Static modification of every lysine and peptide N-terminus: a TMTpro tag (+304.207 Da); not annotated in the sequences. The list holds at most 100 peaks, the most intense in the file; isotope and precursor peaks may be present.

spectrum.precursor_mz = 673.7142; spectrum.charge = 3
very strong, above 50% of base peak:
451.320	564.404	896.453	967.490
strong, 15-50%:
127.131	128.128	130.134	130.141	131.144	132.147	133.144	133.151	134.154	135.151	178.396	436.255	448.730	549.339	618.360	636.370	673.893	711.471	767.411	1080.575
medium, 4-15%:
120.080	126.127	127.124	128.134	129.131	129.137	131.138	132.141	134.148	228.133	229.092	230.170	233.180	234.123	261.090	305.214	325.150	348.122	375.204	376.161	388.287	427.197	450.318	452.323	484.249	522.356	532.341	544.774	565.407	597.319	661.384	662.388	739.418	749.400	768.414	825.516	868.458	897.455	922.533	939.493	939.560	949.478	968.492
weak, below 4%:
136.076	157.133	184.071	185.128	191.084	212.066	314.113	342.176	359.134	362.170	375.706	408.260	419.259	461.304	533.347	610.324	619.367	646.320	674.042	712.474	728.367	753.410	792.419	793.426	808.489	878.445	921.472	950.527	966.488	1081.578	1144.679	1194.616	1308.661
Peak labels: 451.320 y(1); 967.490 b(6); 564.404 y(2); 896.453 b(5); 636.370 b(3); 767.411 b(4); 549.339 b(2); 618.360 b(3)-H2O; 133.144 reporter ion; 133.151 reporter ion; 132.147 reporter ion; 131.144 reporter ion; 711.471 y(3); 134.154 reporter ion; 130.141 reporter ion; 436.255 b(1); 130.134 reporter ion; 128.128 reporter ion; 127.131 reporter ion; 1080.575 b(7); 135.151 reporter ion; 132.141 reporter ion; 968.492 b(6)+i; 120.080 Imm-F; 897.455 b(5)+i; 128.134 reporter ion; 305.214 intact tag; 131.138 reporter ion; 129.137 reporter ion; 129.131 reporter ion; 134.148 reporter ion; 375.204 int. NFI; 939.560 y(5); 229.092 int. NN; 126.127 reporter ion; 127.124 reporter ion; 825.516 y(4); 452.323 y(1)+i; 261.090 int. ME; 922.533 y(5)-NH3; 749.400 b(4)-H2O; 565.407 y(2)+i; 228.133 int. IN; 939.493 a(6); 376.161 int. NNF; 949.478 b(6)-H2O; 868.458 a(5); 348.122 int. SME; 739.418 a(4); 768.414 b(4)+i; 712.474 y(3)+i; 1194.616 b(8); 342.176 int. INN; 808.489 y(4)-NH3; 1081.578 b(7)+i; 185.128 int. AI; 1308.661 b(9); 619.367 b(3)-H2O+i; 157.133 int. AI-CO; 408.260 a(1); 878.445 b(5)-H2O
Candidates:
- MISMEAINNFIK	secure
PTMs: only the fixed ones
Precursor mass error: +0.9 ppm
Protein: Uncharacterized protein YMR106W-A (YMR106W-A, P9WEJ3)
Species: Saccharomyces cerevisiae
Order taken from the database: none

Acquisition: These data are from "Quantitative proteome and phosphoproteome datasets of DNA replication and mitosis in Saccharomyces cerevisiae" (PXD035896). Sample source (organism): Saccharomyces cerevisiae. Experimental condition: strain: W303; material: cells; genotype: wild type; medium: YEPD (yeast extract, peptone, glucose); method: TMT isobaric labelling. The protease here was trypsin. The experiment used HCD for fragmentation.